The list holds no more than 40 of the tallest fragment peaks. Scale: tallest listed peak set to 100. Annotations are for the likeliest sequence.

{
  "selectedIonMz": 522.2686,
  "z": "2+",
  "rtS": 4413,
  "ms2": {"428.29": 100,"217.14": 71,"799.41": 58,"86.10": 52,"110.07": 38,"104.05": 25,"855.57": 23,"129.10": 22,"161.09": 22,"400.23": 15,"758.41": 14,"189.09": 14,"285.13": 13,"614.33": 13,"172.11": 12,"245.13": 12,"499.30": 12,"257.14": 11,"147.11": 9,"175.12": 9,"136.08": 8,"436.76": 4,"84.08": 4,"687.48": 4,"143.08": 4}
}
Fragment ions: 175.12 y1; 400.23 y4; 499.30 y5; 614.33 y6; 799.41 y8; 245.13 b2; 217.14 a2; 86.10 imm L/I; 104.05 imm M
Peptide: MLGQDVGAPR (99%)
Calculated monoisotopic mass: 1042.5230 Da | Matched intensity: 47% | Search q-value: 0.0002 | Protein: 4-hydroxy-tetrahydrodipicolinate synthase (PP_2036, Q88L99) | Neutral mass: 1042.523 Da

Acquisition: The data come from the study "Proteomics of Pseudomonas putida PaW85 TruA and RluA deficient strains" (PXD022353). Derived from Pseudomonas putida KT2440. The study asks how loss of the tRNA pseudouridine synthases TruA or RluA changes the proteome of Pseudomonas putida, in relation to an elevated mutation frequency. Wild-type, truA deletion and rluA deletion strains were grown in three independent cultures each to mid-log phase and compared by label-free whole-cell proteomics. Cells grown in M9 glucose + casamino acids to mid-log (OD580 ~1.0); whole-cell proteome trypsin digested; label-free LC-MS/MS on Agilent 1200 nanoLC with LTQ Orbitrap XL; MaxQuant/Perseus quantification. Recorded for this sample: strain: PaW85 (KT2440 isogenic); material: whole cells; genotype: wild type; medium: M9 glucose + casamino acids; time: mid-log phase. The protease used was trypsin. Which instrument? LTQ Orbitrap XL.